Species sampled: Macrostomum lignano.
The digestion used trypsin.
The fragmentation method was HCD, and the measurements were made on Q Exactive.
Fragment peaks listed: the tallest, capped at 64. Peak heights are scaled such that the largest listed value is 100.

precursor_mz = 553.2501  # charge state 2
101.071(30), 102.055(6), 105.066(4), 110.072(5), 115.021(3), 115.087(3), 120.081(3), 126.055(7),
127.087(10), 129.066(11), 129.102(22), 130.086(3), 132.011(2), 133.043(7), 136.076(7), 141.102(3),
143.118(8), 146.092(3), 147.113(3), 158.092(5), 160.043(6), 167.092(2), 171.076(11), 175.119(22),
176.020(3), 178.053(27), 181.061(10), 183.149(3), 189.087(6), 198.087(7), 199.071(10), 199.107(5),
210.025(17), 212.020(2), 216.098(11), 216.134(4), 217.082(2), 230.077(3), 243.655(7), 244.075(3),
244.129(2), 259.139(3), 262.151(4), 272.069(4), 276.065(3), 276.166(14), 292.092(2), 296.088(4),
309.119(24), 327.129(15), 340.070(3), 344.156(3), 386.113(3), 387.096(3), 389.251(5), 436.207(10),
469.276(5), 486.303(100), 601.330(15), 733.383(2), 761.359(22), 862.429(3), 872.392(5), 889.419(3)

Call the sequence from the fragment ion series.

Neutral mass 1104.486 Da (precursor m/z 553.2501, 2+).

y series, reading in from the C-terminus, initial value water plus a proton (19.018):
y1 175.119: +156.101 = R
y2 276.166: +101.047 = T
y3 389.251: +113.085 = L/I
y4 486.303: +97.052 = P
y5 601.330: +115.027 = D
y6 761.359: +160.029 = C(+57.02)
y7 889.419: +128.060 = Q
Remainder from the last y ion to MH+: 216.07 = possibly D + T, or E + S (order not shown)

What the steps support is <216.07>QC(+57.02)DPLTR; they leave the rest open. L stands for leucine or isoleucine, which have the same mass.

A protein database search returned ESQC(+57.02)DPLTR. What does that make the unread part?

ES accounts for the 216.07 gap (calc. 216.075).
Its calculated mass is 1104.487 Da, and the precursor gives 1104.486.

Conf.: almost certain, 99%
Explained peaks:
  175.119 y1
  276.166 y2
  389.251 y3
  486.303 y4
  243.655 y4++
  601.330 y5
  761.359 y6
  889.419 y7
  217.082 b2
  158.092 y1-NH3
  259.139 y2-NH3
  469.276 y4-NH3
  872.392 y7-NH3
  436.207 y7-H2O++
  199.071 b2-H2O
  327.129 b3-H2O
  102.055 a1
  189.087 a2
  198.087 int(SQ-H2O)
  216.098 int(SQ)
  276.065 int(C(+57.02)D)
  101.071 Q immonium
  133.043 C(cam) immonium